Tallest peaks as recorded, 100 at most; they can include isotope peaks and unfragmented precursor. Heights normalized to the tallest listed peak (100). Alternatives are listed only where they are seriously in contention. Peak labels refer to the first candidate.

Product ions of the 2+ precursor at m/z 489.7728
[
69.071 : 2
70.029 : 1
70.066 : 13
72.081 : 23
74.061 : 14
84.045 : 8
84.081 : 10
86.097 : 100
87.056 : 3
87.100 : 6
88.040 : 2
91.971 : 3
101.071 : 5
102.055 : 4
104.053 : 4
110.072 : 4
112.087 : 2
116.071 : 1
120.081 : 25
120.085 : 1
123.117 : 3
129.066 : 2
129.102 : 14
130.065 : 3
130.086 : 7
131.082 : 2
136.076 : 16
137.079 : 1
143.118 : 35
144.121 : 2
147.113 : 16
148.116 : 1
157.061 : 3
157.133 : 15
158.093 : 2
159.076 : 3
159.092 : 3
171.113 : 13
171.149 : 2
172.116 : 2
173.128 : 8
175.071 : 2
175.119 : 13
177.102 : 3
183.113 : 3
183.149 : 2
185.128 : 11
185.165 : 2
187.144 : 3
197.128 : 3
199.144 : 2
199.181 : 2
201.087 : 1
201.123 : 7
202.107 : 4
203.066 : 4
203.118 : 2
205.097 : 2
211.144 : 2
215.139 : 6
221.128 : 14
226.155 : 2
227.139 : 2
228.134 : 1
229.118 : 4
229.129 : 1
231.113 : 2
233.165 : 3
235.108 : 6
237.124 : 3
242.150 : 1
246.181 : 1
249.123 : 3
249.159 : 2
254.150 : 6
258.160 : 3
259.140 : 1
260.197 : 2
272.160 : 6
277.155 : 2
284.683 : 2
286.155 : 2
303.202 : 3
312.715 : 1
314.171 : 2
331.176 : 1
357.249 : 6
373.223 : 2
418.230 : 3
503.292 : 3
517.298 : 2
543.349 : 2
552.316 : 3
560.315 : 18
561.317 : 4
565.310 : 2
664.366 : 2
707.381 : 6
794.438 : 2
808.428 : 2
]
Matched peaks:
175.119: y1 +R
503.292: y5
560.315: y6 +G
707.381: y7 +F
808.428: y8 +T
171.113: b2 +GL
272.160: b3 +T
158.093: y1-NH3
229.129: y2-NH3
254.150: b3-H2O
143.118: a2
157.133: int(LA-CO)
173.128: int(SL-CO)
177.102: int(FG-CO)
183.113: int(SL-H2O)
185.128: int(LA)
187.144: int(LT-CO)
197.128: int(LT-H2O)
201.123: int(SL)
205.097: int(FG)
215.139: int(LT)
221.128: int(TF-CO)
231.113: int(TF-H2O)
249.123: int(TF)
74.061: immonium T
86.097: immonium L/I
112.087: immonium R-NH3
120.081: immonium F
87.100: immonium L/I 13C
144.121: a2 13C
172.116: b2 13C
561.317: y6 13C
Rank 1: GLTFGGSLAR
Posterior probability: 0.98
PTMs: none | Elemental formula: C43H71N13O13 | Calculated mass: 977.5294 Da | Error: +1.7 ppm | Matched intensity: 58% | Bonds covered: 5 of 9 | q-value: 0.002 | Precursor neutral mass: 977.531 Da | Order not fixed by the main ion series: G1-L2, G6-A9

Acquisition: For digestion, trypsin was used. MS instrument: Q Exactive | fragmentation: HCD.